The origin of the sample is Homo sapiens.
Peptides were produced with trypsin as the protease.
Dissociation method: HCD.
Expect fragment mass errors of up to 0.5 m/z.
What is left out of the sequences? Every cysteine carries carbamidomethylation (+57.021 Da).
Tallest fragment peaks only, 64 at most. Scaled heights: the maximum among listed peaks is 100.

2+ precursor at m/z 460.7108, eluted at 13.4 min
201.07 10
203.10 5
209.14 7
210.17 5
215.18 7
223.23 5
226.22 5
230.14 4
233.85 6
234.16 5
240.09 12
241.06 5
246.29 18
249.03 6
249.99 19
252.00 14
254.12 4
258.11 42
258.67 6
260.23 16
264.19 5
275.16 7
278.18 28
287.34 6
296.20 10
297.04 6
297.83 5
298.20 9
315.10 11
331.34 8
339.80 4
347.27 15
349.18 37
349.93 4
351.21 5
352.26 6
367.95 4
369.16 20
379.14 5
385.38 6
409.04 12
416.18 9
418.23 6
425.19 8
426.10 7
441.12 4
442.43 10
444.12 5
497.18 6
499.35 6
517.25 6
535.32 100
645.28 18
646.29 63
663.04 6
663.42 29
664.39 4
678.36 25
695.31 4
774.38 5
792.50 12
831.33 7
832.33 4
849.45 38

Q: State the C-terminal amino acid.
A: Lysine (K)

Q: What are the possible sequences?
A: AGEQGEAMK - 99%

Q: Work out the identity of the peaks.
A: 230.14: a3 | 240.09: b3-H2O | 258.11: b3 | 260.23: y2-H2O | 278.18: y2 | 349.18: y3 | 369.16: b4-NH3 | 425.19: b5-H2O | 517.25: y5-H2O | 535.32: y5 | 645.28: y6-H2O | 663.42: y6 | 664.39: y6 isotope | 792.50: y7 | 831.33: y8-H2O | 849.45: y8

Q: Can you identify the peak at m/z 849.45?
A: At m/z 849.45: y8, corresponding to the last 8 residues (GEQGEAMK), charge 1+.